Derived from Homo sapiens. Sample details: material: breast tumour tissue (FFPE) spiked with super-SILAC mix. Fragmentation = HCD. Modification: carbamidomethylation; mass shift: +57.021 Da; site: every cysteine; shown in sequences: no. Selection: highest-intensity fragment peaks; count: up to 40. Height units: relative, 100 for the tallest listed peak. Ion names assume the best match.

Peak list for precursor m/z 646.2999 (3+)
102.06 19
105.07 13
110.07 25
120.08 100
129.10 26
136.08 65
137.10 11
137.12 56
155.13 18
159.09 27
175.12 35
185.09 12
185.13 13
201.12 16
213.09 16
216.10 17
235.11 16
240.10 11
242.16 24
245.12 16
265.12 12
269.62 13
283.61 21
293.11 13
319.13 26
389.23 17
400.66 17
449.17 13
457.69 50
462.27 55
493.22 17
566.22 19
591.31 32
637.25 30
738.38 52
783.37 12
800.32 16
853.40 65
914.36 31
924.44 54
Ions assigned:
175.12	y1 +R
462.27	y4 +SLS
591.31	y5 +E
738.38	y6 +F
853.40	y7 +D
924.44	y8 +A
213.09	b2 +PD
566.22	b5 +DTH
283.61	b5++
637.25	b6 +A
319.13	b6++
800.32	b7 +Y
400.66	b7++
914.36	b8 +N
457.69	b8++
245.12	y2-NH3
449.17	b8-NH3++
185.09	a2
201.12	int(SL)
235.11	int(AY)
102.06	E immonium
110.07	H immonium
120.08	F immonium
136.08	Y immonium
Possible sequences:
1) PDDTHAYNVADFESLSR, probability 0.99
Mods: none; Calculated monoisotopic mass: 1935.8599 Da; Error: +9.3 ppm; Share of listed intensity explained: 73%; Stretches of unproven order: P1-D2, D3-H5, S14-S16